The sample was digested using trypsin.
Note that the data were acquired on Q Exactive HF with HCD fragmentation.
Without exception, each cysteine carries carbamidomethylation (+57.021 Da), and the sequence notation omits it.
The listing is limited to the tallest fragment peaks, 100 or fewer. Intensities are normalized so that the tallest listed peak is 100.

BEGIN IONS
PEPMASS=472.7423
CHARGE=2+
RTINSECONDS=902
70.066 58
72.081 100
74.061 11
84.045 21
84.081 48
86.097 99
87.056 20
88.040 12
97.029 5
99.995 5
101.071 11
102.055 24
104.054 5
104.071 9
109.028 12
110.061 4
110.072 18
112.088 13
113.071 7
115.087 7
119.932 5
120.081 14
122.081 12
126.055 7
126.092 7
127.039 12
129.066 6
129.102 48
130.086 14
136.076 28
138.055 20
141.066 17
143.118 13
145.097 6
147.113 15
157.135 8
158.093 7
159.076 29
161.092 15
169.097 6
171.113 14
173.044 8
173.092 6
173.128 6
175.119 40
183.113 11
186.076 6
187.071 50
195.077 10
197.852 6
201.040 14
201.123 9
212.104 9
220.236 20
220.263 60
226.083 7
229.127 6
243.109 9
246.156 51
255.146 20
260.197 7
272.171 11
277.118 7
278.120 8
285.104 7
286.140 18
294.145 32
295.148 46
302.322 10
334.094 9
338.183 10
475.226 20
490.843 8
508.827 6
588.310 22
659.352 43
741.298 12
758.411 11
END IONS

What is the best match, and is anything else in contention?
GEVALNDAR (prob. 99%)

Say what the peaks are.
175.119 is y1 | 246.156 is y2 | 475.226 is y4 | 588.310 is y5 | 659.352 is y6 | 758.411 is y7 | 187.071 is b2 | 286.140 is b3 | 158.093 is y1-NH3 | 229.127 is y2-NH3 | 159.076 is a2 | 72.081 is V immonium | 84.045 is E-H2O immonium | 86.097 is L/I immonium | 87.056 is N immonium | 88.040 is D immonium | 102.055 is E immonium | 112.088 is R-NH3 immonium

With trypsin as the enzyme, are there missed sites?
The peptide contains none.

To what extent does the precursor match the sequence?
m/z (calc) = 472.7434; error = -2.4 ppm.

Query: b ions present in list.
b2 and b3.